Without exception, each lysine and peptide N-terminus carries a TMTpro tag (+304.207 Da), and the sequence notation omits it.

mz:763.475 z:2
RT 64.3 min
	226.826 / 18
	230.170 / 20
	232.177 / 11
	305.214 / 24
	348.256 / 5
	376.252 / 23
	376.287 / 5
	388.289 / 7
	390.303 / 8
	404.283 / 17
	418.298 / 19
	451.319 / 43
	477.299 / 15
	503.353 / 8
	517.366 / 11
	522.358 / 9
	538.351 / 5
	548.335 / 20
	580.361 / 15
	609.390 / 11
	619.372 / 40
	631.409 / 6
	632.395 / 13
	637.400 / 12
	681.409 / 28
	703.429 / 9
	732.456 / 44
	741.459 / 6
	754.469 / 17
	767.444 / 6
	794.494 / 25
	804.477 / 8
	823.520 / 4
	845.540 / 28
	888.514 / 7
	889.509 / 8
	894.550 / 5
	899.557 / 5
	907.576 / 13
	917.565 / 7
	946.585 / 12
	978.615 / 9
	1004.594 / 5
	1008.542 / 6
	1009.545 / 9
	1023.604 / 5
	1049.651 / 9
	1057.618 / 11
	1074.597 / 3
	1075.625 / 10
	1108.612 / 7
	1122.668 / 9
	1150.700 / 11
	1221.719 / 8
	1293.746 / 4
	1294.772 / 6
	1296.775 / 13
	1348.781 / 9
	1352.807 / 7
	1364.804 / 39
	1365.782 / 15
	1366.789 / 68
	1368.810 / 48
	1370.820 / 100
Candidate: ATAALLTEK
Confidence in the match: 80%
Competing matches: ATAALITEK (prob. 15%)
Fragment annotation for the first candidate: 305.21: intact tag | 348.26: a1 | 376.25: b1 | 451.32: y1 | 477.30: b2 | 548.34: b3 | 580.36: y2 | 619.37: b4 | 681.41: y3 | 732.46: b5 | 754.47: p-H2O++ | 794.49: y4 | 845.54: b6 | 907.58: y5 | 946.59: b7 | 978.62: y6 | 1049.65: y7 | 1057.62: b8-H2O | 1075.63: b8 | 1150.70: y8

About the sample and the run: Peptides were generated by digestion with trypsin. Instrument for these spectra: Orbitrap Fusion Lumos.